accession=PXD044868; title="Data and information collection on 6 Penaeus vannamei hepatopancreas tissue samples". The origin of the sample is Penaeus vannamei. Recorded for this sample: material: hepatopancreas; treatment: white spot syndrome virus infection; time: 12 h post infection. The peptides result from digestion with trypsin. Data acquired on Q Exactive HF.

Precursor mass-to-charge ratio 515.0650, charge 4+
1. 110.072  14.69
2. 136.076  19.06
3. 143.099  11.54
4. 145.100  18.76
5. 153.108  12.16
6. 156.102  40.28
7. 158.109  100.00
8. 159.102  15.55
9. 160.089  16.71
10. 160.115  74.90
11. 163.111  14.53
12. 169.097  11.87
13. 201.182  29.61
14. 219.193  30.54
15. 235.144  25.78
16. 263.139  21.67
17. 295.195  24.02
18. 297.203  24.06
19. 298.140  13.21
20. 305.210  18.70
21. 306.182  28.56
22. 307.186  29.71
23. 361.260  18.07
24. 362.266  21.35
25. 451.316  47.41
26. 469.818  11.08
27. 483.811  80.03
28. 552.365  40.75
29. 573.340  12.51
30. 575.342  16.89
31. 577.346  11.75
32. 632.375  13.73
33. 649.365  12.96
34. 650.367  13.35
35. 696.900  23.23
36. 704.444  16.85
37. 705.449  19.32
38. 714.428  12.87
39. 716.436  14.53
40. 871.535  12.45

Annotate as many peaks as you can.
- y1 +K[iTRAQ8plex], 451.316
- y2 +T, 552.365
- b3++ +[iTRAQ8plex]-TQK[iTRAQ8plex], 483.811
- b6++ +PAE, 632.375
- b7++ +E, 696.900
- int(PAE), 298.140
- tag ion, 305.210

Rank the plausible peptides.
[iTRAQ8plex]-TQK[iTRAQ8plex]PAEELTK[iTRAQ8plex]
Probability: 99%

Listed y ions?
y1 and y2.

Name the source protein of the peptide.
D-dopachrome decarboxylase (C7M84_012784, A0A423SXU3), residues 73 to 82 (shared; other genes: 1).

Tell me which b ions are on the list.
b3, b6 and b7.

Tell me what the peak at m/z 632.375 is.
m/z 632.375, ion b6++, the first 6 residues (TQKPAE), charge 2+.